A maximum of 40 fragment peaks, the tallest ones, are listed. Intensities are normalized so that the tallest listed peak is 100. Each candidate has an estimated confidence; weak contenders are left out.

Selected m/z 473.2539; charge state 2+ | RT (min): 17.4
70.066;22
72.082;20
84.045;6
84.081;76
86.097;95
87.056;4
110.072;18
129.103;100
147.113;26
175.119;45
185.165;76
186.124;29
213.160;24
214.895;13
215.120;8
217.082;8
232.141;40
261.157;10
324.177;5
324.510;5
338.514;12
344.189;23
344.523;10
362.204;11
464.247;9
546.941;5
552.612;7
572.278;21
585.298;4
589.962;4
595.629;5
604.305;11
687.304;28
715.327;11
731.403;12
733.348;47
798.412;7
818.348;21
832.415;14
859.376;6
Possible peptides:
#1 IVENQTGGK (confidence 99%)
Molecular formula: C39H68N12O15
Theoretical neutral mass: 944.4927 Da
Precursor error: +0.6 ppm
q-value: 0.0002
Source protein: Retroelement silencing factor 1 (Resf1, Q5DTW7)
Species: Mus musculus
Precursor neutral mass: 944.493 Da
Order not shown by the fragments: N4-Q5
Peak labels: 72.082 [imm V], 84.045 [imm E-H2O], 84.081 [imm K-NH3], 86.097 [imm L/I], 87.056 [imm N], 129.103 [y1-H2O], 147.113 [y1], 185.165 [a2], 186.124 [y2-H2O], 213.160 [b2], 261.157 [y3], 362.204 [y4], 464.247 [precursor-H2O^2], 604.305 [y6], 733.348 [y7], 832.415 [y8]

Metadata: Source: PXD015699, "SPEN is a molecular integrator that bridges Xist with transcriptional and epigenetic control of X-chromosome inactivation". The sample material stems from Mus musculus. Conditions of this sample: material: nuclear extract; extract: GFP-trap immunoprecipitate. Enzyme: trypsin. Setup: Q Exactive HF-X, HCD.